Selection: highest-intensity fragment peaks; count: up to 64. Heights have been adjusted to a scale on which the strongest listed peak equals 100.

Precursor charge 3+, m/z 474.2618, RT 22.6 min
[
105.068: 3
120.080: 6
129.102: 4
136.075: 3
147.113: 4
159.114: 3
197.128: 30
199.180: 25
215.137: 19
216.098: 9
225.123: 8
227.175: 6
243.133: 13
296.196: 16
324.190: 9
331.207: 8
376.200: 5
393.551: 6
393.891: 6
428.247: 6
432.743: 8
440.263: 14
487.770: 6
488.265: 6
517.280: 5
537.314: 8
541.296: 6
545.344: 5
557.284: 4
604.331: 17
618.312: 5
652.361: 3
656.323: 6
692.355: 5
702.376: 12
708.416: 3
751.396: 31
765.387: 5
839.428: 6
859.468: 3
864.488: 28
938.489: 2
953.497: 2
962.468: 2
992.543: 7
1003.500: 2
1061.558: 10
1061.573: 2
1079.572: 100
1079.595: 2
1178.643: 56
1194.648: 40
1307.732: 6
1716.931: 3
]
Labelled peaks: 147.113 [y1], 604.331 [y5], 751.396 [y6], 376.200 [y6++], 864.488 [y7], 432.743 [y7++], 992.543 [y8], 1079.572 [y9], 1178.643 [y10], 393.551 [y10+++], 243.133 [b2], 557.284 [b5], 129.102 [y1-H2O], 487.770 [y8-H2O++], 488.265 [y8-NH3++], 1061.558 [y9-H2O], 225.123 [b2-H2O], 324.190 [b3-H2O], 652.361 [b6-H2O], 215.137 [a2], 216.098 [internal SQ], 428.247 [internal LVSQ], 120.080 [imm(F)]
Suggested sequence: ELVSQIFEEAKK (99%)
Mods: none; Mass error: +1.8 ppm; Explained intensity: 61%; Backbone bonds with an ion: 7 of 11; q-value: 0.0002; Neutral mass: 1419.764 Da; Order not fixed by the main ion series: E1-L2, E8-K11

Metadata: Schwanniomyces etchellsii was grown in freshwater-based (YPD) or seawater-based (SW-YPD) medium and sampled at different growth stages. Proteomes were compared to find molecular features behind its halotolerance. Sample details: organism: Schwanniomyces etchellsii; strain: CECT 11406; material: yeast cells. Digest: trypsin. Instrument used: TripleTOF 6600+.